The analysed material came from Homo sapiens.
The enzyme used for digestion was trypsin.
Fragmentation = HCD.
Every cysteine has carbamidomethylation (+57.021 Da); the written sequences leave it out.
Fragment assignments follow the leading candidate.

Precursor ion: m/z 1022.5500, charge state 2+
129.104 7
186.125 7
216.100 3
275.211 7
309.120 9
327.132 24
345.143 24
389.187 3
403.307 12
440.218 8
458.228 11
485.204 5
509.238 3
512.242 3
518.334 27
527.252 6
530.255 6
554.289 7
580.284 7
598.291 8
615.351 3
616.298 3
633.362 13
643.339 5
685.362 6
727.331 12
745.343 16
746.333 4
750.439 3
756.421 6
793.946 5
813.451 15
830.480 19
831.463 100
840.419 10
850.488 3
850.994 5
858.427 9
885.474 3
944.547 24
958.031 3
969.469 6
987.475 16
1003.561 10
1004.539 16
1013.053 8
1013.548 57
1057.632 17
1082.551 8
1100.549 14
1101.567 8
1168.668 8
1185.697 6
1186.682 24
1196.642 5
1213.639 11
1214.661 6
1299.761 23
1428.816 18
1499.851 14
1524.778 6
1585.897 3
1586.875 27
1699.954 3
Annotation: y2 = 275.211; y3 = 403.307; y4 = 518.334; y5 = 633.362; y7 = 831.463; y8 = 944.547; y9 = 1057.632; y10 = 1186.682; y11 = 1299.761; y12 = 1428.816; y13 = 1499.851; y14 = 1586.875; y14++ = 793.946; y15 = 1699.954; y15++ = 850.488; y17++ = 958.031; b3 = 345.143; b4 = 458.228; b6 = 616.298; b7 = 745.343; b8 = 858.427; b9 = 987.475; b10 = 1100.549; b11 = 1213.639; y1-H2O = 129.104; y5-H2O = 615.351; y7-H2O = 813.451; y10-H2O = 1168.668; b3-H2O = 327.132; b4-H2O = 440.218; b5-H2O = 527.252; b6-H2O = 598.291; b7-H2O = 727.331; b8-H2O = 840.419; b9-H2O = 969.469; b10-H2O = 1082.551; p-H2O++ = 1013.548; internal-SQ = 216.100; y15++ M+1 = 850.994
Match: ESQISAEIELLPTN[Deamidated]DKKK 0.99
Chemical formula: C88H150N22O33 | Calculated mass: 2043.0736 Da | Mass error: +5.8 ppm | Bonds covered: 14 of 17 | Organism: Homo sapiens